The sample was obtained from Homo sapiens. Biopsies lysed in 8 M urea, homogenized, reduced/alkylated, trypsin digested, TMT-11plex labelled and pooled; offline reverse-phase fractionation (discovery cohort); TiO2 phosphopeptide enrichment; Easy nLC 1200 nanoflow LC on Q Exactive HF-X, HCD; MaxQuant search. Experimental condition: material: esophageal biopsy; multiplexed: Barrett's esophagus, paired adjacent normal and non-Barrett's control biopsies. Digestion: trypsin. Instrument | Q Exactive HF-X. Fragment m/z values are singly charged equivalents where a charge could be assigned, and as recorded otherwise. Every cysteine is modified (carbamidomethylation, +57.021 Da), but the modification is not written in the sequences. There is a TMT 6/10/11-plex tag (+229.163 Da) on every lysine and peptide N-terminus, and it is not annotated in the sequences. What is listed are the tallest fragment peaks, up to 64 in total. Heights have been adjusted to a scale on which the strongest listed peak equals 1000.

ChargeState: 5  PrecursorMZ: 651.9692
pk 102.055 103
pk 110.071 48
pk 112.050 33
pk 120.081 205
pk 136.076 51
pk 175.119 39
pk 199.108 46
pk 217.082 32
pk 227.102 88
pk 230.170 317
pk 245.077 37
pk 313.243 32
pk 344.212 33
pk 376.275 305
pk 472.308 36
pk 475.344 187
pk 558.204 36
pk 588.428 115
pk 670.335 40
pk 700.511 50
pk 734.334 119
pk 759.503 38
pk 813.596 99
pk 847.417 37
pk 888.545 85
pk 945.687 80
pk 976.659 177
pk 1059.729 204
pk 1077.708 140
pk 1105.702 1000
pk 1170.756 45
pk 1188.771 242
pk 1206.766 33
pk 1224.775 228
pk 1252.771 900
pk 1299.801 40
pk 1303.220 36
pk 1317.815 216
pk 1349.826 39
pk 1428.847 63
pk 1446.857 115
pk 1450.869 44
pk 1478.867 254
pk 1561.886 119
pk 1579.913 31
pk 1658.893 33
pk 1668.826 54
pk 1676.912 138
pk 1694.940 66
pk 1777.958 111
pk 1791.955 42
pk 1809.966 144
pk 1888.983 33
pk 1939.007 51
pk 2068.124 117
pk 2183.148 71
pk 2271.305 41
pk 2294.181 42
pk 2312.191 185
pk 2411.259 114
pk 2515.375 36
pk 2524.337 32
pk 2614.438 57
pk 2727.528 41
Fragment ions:
102.055	imm E
120.081	imm F
136.076	imm Y
199.108	internal PE-CO
217.082	internal TD
227.102	internal PE
230.170	cleaved tag
245.077	internal DE
376.275	y1
472.308	internal NK
475.344	y2
558.204	internal PETDD
588.428	y3
700.511	b2
813.596	b3
945.687	y4
976.659	b4
1059.729	y5
1077.708	a5
1105.702	b5
1170.756	y6-H2O
1188.771	y6
1224.775	a6
1252.771	b6
1299.801	y7-H2O
1317.815	y7
1349.826	b7
1428.847	y8-H2O
1446.857	y8
1450.869	a8
1478.867	b8
1561.886	y9
1579.913	b9
1658.893	y10-H2O
1676.912	y10
1694.940	b10
1777.958	y11
1791.955	b11-H2O
1809.966	b11
1888.983	y12-H2O
1939.007	b12
Rank 1: IKIYEFPETDDEEENKLVK
Chance of being right: 99%
PTMs: only the fixed ones
Calculated monoisotopic mass: 3254.8098 Da
Precursor mass error: -0.0 ppm
Explained intensity: 82%
Bonds covered: 17 of 18
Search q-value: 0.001
Source protein: Septin-7 (SEPTIN7, Q16181)
Location: 220-238
Taxon: Homo sapiens
Measured neutral mass: 3254.810 Da
Order not shown by the fragments: I1-K2